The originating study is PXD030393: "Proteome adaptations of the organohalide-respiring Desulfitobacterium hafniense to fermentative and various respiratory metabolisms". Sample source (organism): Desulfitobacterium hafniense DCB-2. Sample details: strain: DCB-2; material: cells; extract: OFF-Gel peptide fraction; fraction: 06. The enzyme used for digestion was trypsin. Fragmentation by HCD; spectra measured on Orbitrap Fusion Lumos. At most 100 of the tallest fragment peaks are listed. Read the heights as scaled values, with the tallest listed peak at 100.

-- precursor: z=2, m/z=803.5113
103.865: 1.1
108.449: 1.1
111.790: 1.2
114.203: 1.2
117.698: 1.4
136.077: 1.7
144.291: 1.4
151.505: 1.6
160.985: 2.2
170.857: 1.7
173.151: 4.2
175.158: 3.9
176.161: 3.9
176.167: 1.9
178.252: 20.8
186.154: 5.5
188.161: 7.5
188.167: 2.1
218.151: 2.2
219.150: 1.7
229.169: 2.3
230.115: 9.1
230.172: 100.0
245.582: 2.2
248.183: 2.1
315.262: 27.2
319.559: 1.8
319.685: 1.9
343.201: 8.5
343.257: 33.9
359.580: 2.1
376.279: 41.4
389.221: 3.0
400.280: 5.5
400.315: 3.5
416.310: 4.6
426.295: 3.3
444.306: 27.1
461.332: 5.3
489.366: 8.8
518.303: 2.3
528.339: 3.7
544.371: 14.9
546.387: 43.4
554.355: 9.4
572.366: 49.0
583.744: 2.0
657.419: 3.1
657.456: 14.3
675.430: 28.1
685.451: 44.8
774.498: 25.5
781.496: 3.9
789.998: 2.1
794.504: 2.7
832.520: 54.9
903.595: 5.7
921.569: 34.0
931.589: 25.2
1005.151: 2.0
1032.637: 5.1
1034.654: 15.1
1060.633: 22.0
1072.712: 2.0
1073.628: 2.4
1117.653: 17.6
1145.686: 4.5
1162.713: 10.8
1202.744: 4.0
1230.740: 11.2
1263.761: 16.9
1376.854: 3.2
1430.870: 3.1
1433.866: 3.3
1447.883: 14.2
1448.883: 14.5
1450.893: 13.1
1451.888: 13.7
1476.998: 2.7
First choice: (+229.16)-LTQLFVEGIK(+229.16)
Certainty: 0.99
Other candidates: none in contention
Precursor mass error: +10.8 ppm; Bonds covered: 9 of 9; Protein match: cysteine desulfurase (Dhaf_3910, B8FSD7); Residues: 272-281; Residues whose order the peaks leave open: none
Interpreted peaks:
mz,ion
230.12,int. TQ
230.17,cleaved tag
315.26,a1+
343.20,int. TQL
343.26,b1+
376.28,y1+
389.22,int. QLF
416.31,a2+
426.30,b2-H2O+
444.31,b2+
489.37,y2+
544.37,a3+
546.39,y3+
554.36,b3-H2O+
572.37,b3+
657.42,y4-H2O+
657.46,a4+
675.43,y4+
685.45,b4+
774.50,y5+
794.50,p-H2O++
832.52,b5+
903.60,a6+
921.57,y6+
931.59,b6+
1032.64,a7+
1034.65,y7+
1060.63,b7+
1117.65,b8+
1145.69,y8-NH3+
1162.71,y8+
1202.74,a9+
1230.74,b9+
1263.76,y9+